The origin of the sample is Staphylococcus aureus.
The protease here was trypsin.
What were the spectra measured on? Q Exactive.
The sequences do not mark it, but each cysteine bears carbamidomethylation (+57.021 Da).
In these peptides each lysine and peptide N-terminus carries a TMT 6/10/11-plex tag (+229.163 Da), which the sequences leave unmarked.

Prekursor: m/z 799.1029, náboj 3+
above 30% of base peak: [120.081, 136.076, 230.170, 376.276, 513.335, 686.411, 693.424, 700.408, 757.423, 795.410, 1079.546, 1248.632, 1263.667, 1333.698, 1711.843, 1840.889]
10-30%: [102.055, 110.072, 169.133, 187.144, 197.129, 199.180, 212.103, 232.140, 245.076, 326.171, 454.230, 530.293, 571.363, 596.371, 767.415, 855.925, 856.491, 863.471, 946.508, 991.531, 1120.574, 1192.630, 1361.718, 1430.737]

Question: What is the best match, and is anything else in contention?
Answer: LIDEYTDLALVYPM(+15.99)HK
Confidence: firm

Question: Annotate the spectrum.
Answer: y1 376.28 | y2 513.34 | y4 757.42 | b3 571.36 | b4 700.41 | b5 863.47 | b7 1079.55 | b8 1192.63 | b9 1263.67 | y3-CH4SO 596.37 | y4-CH4SO 693.42 | y5-CH4SO 856.49 | b6-H2O 946.51 | immonium E 102.06 | immonium H 110.07 | immonium Y 136.08 | cleaved tag 230.17

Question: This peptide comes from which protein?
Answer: UDP-N-acetylglucosamine 2-epimerase (non-hydrolyzing) (TMSFP482_19950, A0A5S9EVJ1), residues 225 to 240; the same sequence is also encoded elsewhere (other genes: 4).

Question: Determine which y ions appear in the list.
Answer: y1, y2 and y4.

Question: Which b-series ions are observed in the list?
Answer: b3, b4, b5, b7, b8 and b9.

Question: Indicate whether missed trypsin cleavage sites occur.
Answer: Zero missed sites.